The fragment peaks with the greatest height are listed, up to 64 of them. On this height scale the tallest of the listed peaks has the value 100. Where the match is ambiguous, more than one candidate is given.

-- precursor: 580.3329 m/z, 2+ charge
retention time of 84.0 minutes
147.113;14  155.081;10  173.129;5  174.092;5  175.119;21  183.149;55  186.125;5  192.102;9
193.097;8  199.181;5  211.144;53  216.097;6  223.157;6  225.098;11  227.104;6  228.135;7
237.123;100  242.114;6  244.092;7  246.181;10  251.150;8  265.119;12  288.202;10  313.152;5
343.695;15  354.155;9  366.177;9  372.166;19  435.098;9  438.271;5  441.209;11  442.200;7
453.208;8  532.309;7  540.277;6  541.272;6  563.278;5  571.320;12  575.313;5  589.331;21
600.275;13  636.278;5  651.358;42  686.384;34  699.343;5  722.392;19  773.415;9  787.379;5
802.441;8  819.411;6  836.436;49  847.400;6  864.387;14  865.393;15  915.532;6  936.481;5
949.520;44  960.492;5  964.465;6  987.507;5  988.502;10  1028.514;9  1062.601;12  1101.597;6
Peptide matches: {"PLINAPHLER": "99%"}
Theoretical neutral mass: 1158.6509 Da
Mass error: +0.3 ppm
Intensity explained: 37%
From protein: 4-trimethylaminobutyraldehyde dehydrogenase (Aldh9a1, Q9JLJ3)
Organism: Rattus norvegicus
Peaks accounted for:
mz,ion
175.119,y1
183.149,a2
211.144,b2
438.271,b4
589.331,b6-NH3
651.358,y5
722.392,y6
819.411,y7-NH3
836.436,y7
949.520,y8
1062.601,y9

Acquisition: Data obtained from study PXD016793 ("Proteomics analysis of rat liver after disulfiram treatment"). Material from Rattus norvegicus was analysed. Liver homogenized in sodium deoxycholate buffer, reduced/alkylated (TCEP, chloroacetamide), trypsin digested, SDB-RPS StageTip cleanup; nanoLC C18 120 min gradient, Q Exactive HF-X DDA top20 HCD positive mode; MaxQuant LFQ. Sample conditions: strain: Sprague-Dawley; material: liver; treatment: disulfiram; dose: 100 mg/kg body weight; medium: standard diet; time: 12 weeks. Protease: trypsin. MS/MS fragmentation: HCD.